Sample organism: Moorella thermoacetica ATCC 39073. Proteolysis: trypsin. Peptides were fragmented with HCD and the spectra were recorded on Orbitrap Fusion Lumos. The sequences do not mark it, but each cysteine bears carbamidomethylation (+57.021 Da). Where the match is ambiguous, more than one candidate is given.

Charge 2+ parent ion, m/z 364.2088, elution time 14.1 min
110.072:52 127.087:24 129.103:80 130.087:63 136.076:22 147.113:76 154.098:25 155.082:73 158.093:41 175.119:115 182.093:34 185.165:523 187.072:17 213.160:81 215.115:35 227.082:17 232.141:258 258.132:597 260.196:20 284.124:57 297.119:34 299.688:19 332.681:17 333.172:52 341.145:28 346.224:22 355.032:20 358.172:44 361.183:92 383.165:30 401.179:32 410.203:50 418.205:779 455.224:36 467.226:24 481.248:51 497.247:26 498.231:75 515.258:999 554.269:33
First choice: LVPGEGR
Estimated confidence: 0.99
Elemental formula: C31H54N10O10; Precursor error: +0.8 ppm; Matched intensity: 82%; Measured neutral mass: 726.403 Da; Stretches of unproven order: L1-V2
Explained peaks: 127.087 = int. PG-CO | 155.082 = int. PG | 158.093 = y1-NH3+ | 175.119 = y1+ | 185.165 = a2+ | 187.072 = int. GE | 213.160 = b2+ | 215.115 = y2-NH3+ | 232.141 = y2+ | 258.132 = y5++ | 284.124 = int. PGE | 341.145 = int. PGEG | 361.183 = y3+ | 401.179 = y4-NH3+ | 418.205 = y4+ | 497.247 = y5-H2O+ | 498.231 = y5-NH3+ | 515.258 = y5+